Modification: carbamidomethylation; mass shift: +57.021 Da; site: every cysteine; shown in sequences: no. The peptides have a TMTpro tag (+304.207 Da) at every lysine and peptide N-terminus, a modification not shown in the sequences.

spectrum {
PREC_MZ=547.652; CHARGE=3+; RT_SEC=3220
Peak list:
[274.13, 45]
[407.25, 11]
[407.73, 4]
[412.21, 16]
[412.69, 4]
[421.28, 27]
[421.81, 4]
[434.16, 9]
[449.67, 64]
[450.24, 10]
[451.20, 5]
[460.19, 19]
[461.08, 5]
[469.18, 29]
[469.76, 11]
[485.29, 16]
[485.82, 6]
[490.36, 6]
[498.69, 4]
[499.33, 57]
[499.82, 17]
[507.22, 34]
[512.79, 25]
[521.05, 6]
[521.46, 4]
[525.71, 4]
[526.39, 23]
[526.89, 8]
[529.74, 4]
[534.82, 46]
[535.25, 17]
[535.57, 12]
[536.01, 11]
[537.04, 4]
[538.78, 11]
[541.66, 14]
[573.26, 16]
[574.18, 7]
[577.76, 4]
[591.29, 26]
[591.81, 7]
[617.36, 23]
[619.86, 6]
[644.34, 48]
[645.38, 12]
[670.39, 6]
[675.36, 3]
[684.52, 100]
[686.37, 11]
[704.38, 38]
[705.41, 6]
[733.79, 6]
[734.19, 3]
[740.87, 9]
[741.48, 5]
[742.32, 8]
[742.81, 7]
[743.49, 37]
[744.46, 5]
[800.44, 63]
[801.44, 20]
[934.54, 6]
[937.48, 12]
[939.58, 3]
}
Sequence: GVGVSHGVAIGEVR (very high)
Chemical formula: C65[13C]7H122N20[15N]2O21 | Calculated mass: 1639.9330 Da | Explained intensity: 68% | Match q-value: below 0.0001 | Precursor neutral mass: 1639.934 Da
Explained peaks:
274.13  y2
460.19  y4
573.26  y5
644.34  y6
743.49  y7
800.44  y8
937.48  y9
469.18  y9^2+
512.79  y10^2+
617.36  b4
704.38  b5
449.67  b7^2+
499.33  b8^2+
534.82  b9^2+
619.86  b11^2+
684.52  b12^2+
733.79  b13^2+
686.37  b5-H2O
675.36  b12-H2O^2+
591.29  b10^2+ or y12^2+
541.66  precursor-H2O^3+
461.08  y4 isotope
574.18  y5 isotope
645.38  y6 isotope
705.41  b5 isotope
744.46  y7 isotope
801.44  y8 isotope

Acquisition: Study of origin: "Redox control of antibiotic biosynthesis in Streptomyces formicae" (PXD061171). This sample is of Streptomyces formicae origin. Experimental condition: material: whole-cell biomass; medium: SFM agar; time: 5 days growth. Proteolytic enzyme: trypsin. Acquisition: CID on Orbitrap Eclipse. Low-resolution MS/MS; allow 0.5 m/z on fragment masses.